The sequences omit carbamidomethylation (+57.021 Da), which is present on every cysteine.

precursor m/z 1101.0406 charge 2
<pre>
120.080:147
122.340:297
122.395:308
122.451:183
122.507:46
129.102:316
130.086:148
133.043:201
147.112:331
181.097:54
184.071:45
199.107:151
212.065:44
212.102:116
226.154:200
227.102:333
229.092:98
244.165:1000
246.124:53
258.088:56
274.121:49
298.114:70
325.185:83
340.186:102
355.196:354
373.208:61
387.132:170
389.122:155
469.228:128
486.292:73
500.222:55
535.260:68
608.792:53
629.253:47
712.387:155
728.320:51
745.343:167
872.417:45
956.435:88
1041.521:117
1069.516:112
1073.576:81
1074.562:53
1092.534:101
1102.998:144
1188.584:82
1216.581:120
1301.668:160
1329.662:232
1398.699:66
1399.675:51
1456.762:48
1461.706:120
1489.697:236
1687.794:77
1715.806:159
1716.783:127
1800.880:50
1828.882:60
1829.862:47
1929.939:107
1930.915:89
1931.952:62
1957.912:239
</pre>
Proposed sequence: NNCLSRPNIFLCPEIEPK
Chance of being right: 0.99
Next best: none found
Modifications: only the fixed ones; Chemical formula: C95H153N27O29S2; Monoisotopic mass: 2200.0769 Da; Error: -4.7 ppm; Share of listed intensity explained: 78%; Backbone bonds with an ion: 12 of 17; Order not fixed by the main ion series: L4-R6, P7-N8, P13-E14
What each peak is: imm(F) = 120.080; y1-18 = 129.102; y1-17 = 130.086; imm(C(cam)) = 133.043; y1 = 147.112; int(PE-28) = 199.107; b2-17 = 212.065; int(PN) = 212.102; y2-18 = 226.154; int(PE) = 227.102; b2 = 229.092; y2 = 244.165; int(CL-28) = 246.124; int(CP) = 258.088; int(CL) = 274.121; int(PNI) = 325.185; int(PEI) = 340.186; y3-18 = 355.196; y3 = 373.208; int(CPE) = 387.132; b3 = 389.122; int(PEIE) = 469.228; y4 = 486.292; b9(2+) = 535.260; b10(2+) = 608.792; y6 = 712.387; b6-17 = 728.320; b6 = 745.343; y7 = 872.417; b8 = 956.435; a9 = 1041.521; b9 = 1069.516; parent-17(2+) = 1092.534; a10 = 1188.584; b10 = 1216.581; a11 = 1301.668; b11 = 1329.662; y12 = 1456.762; a12 = 1461.706; b12 = 1489.697; a14 = 1687.794; b14 = 1715.806; a15 = 1800.880; b15 = 1828.882; b16 = 1957.912

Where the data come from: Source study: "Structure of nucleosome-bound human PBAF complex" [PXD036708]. Source organism: Homo sapiens. Sample details: strain: Expi293F; material: purified recombinant PBAF complex bound to acetylated nucleosome; treatment: DSS cross-linking with ADP-BeF3. Digestion was done with trypsin. Instrument = Q Exactive; fragmentation = HCD.